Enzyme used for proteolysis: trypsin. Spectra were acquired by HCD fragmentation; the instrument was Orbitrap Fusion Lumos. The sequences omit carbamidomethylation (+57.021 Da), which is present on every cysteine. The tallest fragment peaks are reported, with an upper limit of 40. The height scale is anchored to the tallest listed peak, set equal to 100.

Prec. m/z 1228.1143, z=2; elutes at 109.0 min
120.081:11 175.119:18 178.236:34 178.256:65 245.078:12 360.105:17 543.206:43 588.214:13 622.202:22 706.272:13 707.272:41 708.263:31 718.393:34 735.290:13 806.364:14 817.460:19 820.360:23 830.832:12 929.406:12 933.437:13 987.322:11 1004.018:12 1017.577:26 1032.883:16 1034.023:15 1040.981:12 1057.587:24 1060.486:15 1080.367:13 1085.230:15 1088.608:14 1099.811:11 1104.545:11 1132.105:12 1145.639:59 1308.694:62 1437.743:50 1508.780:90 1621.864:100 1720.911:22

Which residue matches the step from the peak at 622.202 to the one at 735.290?
Delta = 113.088; match: leucine or isoleucine (L/I) (residue mass 113.084).

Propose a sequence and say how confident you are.
FDDEDLVLAEYGATVVGMEILR [99%]

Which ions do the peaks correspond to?
y1 175.119 | y6 718.393 | y7 817.460 | y9 1017.577 | y10 1088.608 | y11 1145.639 | y12 1308.694 | y13 1437.743 | y14 1508.780 | y15 1621.864 | b5 622.202 | b6 735.290 | internal DE 245.078 | internal DDE 360.105 | imm(F) 120.081

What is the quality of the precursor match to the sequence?
The error is +6.2 ppm relative to the theoretical m/z of 1228.1067.

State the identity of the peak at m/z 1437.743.
It is y13 at m/z 1437.743: the last 13 residues (EYGATVVGMEILR), charge 1+.

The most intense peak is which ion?
That peak, m/z 1621.864, is y15: the last 15 residues (LAEYGATVVGMEILR), charge 1+.

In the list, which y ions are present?
y1, y6, y7, y9, y10, y11, y12, y13, y14 and y15.